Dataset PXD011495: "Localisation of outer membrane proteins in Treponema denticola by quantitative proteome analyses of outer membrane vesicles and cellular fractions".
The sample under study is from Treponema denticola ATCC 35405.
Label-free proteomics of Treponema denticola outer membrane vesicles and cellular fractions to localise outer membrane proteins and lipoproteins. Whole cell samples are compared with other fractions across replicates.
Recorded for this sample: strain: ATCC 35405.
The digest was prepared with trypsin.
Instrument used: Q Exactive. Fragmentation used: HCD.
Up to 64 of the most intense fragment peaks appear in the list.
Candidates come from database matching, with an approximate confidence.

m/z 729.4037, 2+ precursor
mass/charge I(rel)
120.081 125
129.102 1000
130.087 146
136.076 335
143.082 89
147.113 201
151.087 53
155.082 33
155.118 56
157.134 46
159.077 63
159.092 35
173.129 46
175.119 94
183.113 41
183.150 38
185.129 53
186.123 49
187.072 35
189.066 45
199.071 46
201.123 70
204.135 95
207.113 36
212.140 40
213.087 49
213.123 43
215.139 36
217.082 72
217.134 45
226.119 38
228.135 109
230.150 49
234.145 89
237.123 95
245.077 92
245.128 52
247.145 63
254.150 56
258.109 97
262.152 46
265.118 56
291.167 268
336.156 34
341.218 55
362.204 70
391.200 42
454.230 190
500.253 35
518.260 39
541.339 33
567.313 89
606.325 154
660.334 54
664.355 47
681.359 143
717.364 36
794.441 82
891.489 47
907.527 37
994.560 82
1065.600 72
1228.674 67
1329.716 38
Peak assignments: y1-H2O = 129.102, y1-NH3 = 130.087, imm(Y) = 136.076, y1 = 147.113, b2-H2O = 212.140, b2-NH3 = 213.123, b2 = 230.150, y2 = 234.145, y3 = 291.167, internal TYA = 336.156, internal LIN = 341.218, internal NLY = 391.200, y4 = 454.230, y5 = 567.313, y11-NH3++ = 606.325, y6 = 681.359, y7 = 794.441, b8 = 891.489, y8 = 907.527, y9 = 994.560, y10 = 1065.600, y12 = 1329.716
Sequences that fit:
1) KTYASLINLYGSK (confident, 99%)
Modified residues: none
Molecular formula: C67H108N16O20
Calculated monoisotopic mass: 1456.7926 Da
Bond coverage: 12 of 12
From protein: TPR domain protein (TDE_1092, Q73NR0)
Taxon: Treponema denticola
Order not fixed by the main ion series: none